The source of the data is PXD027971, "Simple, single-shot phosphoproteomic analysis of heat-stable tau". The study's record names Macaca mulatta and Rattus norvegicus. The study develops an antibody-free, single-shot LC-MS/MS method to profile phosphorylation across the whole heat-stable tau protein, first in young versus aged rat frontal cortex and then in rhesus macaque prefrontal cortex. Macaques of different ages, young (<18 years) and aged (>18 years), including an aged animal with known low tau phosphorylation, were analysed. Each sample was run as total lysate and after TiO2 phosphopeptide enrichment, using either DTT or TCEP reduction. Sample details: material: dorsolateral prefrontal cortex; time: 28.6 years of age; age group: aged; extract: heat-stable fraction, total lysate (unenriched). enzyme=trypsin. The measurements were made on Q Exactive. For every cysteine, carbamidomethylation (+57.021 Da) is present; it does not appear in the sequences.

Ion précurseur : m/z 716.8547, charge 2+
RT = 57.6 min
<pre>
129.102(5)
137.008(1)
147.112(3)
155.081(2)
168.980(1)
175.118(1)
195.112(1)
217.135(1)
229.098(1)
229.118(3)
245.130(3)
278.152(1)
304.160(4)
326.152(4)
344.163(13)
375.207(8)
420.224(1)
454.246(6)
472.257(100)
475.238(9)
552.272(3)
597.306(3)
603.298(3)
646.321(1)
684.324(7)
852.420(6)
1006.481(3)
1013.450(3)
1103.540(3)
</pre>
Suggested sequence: VETPGPPAPPADER (very strong, 99%)
PTMs: none
Theoretical neutral mass: 1431.6994 Da
Precursor mass error: -3.2 ppm
Intensity explained: 19%
Backbone bonds with an ion: 8 of 13
Taxon: Macaca mulatta
Neutral mass: 1431.695 Da
Order taken from the database: V1-E2, P7-A8, P9-D12
Fragment assignments: 175.12 [y1] | 229.12 [b2] | 304.16 [y2] | 475.24 [y9 2+] | 552.27 [y11 2+] | 684.32 [y6] | 852.42 [y8] | 1006.48 [y10] | 1103.54 [y11]